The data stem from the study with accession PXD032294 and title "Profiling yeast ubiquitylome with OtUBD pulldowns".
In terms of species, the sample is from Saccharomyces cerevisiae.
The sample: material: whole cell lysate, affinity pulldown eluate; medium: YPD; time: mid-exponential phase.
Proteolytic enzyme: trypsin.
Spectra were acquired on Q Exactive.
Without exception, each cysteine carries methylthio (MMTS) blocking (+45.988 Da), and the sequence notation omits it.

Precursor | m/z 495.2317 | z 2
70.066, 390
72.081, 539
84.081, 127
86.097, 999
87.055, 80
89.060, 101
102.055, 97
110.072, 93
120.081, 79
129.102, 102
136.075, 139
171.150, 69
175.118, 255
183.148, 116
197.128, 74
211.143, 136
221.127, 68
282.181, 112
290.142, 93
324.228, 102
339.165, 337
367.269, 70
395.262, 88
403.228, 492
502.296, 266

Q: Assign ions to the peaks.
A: 72.081: immonium V, 86.097: immonium L/I, 87.055: immonium N, 175.118: y(1), 197.128: a(2), 290.142: y(2), 339.165: b(3), 403.228: y(3), 502.296: y(4)

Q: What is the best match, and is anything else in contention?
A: [Gln->pyro-Glu]-QLNCVIDR
Match confidence: high, 99%

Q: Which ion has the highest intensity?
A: m/z 86.097 corresponds to immonium L/I, i.e. the immonium ion of leucine or isoleucine.

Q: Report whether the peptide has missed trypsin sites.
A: No site was missed.

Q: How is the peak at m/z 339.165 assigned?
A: The peak at m/z 339.165 comes from b(3), that is, the first 3 residues (QLN), charge 1+.